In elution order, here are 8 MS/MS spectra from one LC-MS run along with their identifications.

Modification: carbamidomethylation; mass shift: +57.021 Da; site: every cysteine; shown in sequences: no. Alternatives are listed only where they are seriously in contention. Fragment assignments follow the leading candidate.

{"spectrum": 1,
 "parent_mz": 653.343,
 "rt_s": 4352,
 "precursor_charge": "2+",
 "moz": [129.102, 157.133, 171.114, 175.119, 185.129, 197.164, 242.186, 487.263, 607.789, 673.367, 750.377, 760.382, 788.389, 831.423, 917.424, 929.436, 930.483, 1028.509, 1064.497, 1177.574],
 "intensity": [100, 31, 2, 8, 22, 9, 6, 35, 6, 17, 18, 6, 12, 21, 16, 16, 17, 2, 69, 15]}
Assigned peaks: y(1) = 175.119, b(2) = 242.186, y(4) = 487.263, y(6) = 673.367, y(7) = 788.389, y(8) = 917.424, y(9) = 1064.497, y(10) = 1177.574
Putative IDs:
- KIFEDSVPTNR	0.99
Neutral mass: 1304.671 Da

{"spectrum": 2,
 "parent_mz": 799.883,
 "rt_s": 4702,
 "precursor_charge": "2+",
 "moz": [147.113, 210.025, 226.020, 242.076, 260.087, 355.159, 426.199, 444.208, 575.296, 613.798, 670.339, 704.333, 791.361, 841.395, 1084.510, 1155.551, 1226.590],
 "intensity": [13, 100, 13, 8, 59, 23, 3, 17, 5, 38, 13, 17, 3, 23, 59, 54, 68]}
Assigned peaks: y(1) = 147.113, b(3)-H2O = 242.076, b(3) = 260.087, b(4)-H2O = 355.159, b(5)-H2O = 426.199, b(5) = 444.208, y(5) = 575.296, y(12)^2 = 613.798, y(13)^2 = 670.339, y(6) = 704.333, precursor-NH3^2 = 791.361, y(7) = 841.395, y(10) = 1084.510, y(11) = 1155.551, y(12) = 1226.590
Putative IDs:
- DGSIAAGSVHEGQGWK	0.99
Neutral mass: 1597.751 Da

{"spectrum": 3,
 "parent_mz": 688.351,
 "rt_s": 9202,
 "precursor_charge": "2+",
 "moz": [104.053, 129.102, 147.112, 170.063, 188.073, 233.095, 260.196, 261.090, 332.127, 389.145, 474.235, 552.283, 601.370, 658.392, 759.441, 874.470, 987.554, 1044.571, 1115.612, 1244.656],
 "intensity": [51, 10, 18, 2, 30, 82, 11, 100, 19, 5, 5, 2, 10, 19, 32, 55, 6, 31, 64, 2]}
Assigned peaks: imm. M = 104.053, y(1)-H2O = 129.102, y(1) = 147.112, a(2) = 233.095, y(2) = 260.196, b(2) = 261.090, b(3) = 332.127, b(4) = 389.145, y(5) = 601.370, y(6) = 658.392, y(7) = 759.441, y(8) = 874.470, y(9) = 987.554, y(10) = 1044.571, y(11) = 1115.612, y(12) = 1244.656
Putative IDs:
- MEAGLDTGPMLLK	0.99
Neutral mass: 1374.687 Da

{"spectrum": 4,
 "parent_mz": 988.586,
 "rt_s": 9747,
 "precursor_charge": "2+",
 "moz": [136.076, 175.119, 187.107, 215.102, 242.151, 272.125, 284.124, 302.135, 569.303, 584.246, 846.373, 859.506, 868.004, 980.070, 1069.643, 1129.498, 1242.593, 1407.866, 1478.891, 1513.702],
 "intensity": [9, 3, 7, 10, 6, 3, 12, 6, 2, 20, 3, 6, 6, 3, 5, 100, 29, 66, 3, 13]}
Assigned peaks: y(1) = 175.119, b(2) = 242.151, b(6) = 569.303, y(17)-NH3^2 = 859.506, y(17)^2 = 868.004, precursor-NH3^2 = 980.070, y(10) = 1069.643, y(13) = 1407.866, y(14) = 1478.891
Putative IDs:
- LQQGAAPLKENLAAAVLIR	0.90
Neutral mass: 1975.157 Da

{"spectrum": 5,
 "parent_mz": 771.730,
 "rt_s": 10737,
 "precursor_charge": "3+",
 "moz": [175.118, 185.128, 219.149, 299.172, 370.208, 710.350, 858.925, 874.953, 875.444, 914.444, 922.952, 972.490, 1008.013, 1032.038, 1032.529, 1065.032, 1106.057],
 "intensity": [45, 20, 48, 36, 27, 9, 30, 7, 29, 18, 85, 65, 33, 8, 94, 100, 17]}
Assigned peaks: y(1) = 175.118, b(2) = 185.128, b(3) = 299.172, b(4) = 370.208, y(15)^2 = 858.925, y(16)-NH3^2 = 914.444, y(16)^2 = 922.952, y(17)^2 = 972.490, y(18)^2 = 1008.013, y(19)^2 = 1065.032
Putative IDs:
- AINAVQMALRGDGEHFISLDR	0.90
Neutral mass: 2312.168 Da

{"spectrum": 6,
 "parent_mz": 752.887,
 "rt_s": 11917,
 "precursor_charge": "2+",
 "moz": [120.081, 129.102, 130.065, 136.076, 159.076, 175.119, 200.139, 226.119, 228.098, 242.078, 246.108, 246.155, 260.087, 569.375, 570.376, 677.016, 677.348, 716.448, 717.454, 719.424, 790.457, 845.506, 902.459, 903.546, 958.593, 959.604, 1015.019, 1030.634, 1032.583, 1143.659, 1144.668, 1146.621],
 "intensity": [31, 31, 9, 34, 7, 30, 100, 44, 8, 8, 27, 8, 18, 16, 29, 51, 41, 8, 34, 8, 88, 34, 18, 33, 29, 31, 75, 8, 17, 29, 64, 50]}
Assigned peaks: imm. F = 120.081, y(1) = 175.119, b(3)-H2O = 242.078, y(2) = 246.155, b(3) = 260.087, y(6) = 719.424, y(7) = 790.457, y(8) = 903.546, y(9) = 1032.583, y(10) = 1146.621
Putative IDs:
- GSDVNEIANVFLAR	0.99
Neutral mass: 1503.759 Da

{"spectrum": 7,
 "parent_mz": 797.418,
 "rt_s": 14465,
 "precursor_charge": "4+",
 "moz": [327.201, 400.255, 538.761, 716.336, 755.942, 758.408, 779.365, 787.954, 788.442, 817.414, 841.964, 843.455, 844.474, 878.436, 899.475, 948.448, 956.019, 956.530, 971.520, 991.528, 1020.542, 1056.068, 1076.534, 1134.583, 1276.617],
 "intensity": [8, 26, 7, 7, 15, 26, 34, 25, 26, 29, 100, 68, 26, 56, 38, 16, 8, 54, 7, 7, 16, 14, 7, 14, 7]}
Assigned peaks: b(9)^2 = 538.761, b(7) = 817.414, y(14)^2 = 841.964, y(15)^2 = 899.475, b(8) = 948.448, y(16)^2 = 956.019, y(17)^2 = 1020.542, y(18)^2 = 1056.068, b(9) = 1076.534, b(11) = 1276.617
Putative IDs:
- ILDRFGDMQAELDPQRLEQEMVLLAQK	0.90
Neutral mass: 3185.643 Da

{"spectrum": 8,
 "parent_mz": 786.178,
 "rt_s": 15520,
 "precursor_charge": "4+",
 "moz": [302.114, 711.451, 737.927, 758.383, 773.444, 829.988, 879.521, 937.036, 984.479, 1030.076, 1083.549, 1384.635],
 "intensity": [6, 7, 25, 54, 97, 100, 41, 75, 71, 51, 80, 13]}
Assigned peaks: int WD = 302.114, y(6) = 711.451, y(12)^2 = 737.927, b(6) = 758.383, y(13)^2 = 773.444, y(14)^2 = 829.988, y(15)^2 = 879.521, y(16)^2 = 937.036, b(8) = 984.479, y(17)^2 = 1030.076, b(9) = 1083.549
Putative IDs:
- MVERELPEVWDVLAEVIREHPVLLNR	0.90
Neutral mass: 3140.683 Da

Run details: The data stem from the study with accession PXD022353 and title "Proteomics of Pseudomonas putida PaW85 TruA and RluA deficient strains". The sample was sourced from Pseudomonas putida KT2440. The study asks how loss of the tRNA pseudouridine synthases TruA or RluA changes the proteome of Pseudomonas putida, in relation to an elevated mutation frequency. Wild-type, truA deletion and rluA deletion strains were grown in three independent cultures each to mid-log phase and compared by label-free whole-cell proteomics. Sample details: strain: PaW85 (KT2440 isogenic); material: whole cells; genotype: rluA deletion; medium: M9 glucose + casamino acids; time: mid-log phase. Proteolytic enzyme: trypsin. Instrument used: LTQ Orbitrap XL.